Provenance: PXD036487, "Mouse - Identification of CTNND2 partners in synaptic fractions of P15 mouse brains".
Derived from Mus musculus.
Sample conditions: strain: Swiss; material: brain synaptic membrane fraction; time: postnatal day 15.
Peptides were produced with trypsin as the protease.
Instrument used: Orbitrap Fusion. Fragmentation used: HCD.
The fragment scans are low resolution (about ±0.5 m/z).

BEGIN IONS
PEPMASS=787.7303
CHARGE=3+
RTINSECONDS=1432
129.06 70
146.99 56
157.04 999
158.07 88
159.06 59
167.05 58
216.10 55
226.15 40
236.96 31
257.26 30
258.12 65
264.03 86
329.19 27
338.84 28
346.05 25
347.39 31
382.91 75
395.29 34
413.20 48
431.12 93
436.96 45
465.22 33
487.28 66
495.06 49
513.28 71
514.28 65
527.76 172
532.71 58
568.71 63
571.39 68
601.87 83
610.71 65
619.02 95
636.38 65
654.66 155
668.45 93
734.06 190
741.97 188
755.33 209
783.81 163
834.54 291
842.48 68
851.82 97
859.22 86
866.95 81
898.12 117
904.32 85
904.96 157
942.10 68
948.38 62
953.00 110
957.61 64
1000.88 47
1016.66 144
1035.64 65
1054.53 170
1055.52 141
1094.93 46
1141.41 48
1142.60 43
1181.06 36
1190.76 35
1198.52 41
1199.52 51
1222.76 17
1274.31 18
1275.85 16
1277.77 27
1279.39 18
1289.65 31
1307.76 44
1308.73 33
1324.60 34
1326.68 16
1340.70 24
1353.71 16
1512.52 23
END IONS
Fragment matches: 146.99 y1; 329.19 y3-NH3; 346.05 y3; 382.91 b8++; 395.29 b4-NH3; 431.12 b9++; 513.28 b5; 527.76 y10++; 571.39 y11++; 601.87 b13-H2O++; 610.71 b13++; 654.66 b14++; 741.97 y15-H2O++; 851.82 b18-H2O++ or b18-NH3++; 948.38 b10; 957.61 y9; 1054.53 y10; 1055.52 y10 isotope; 1141.41 y11; 1142.60 y11 isotope; 1198.52 y12; 1289.65 b14-H2O; 1307.76 b14; 1308.73 b14 isotope; 1326.68 y13
Top candidate: APSRTPGPPSSQGSPVDTQPAAQK
Confidence: 98%
Other candidates: none in contention
Calculated mass: 2360.1721 Da
Mass error: -1.3 ppm
Intensity explained: 29%
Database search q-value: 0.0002
From protein: Synaptojanin-1 (Synj1, Q8CHC4)
Position in protein: 1071-1094
Protein's organism: Mus musculus
Measured neutral mass: 2360.169 Da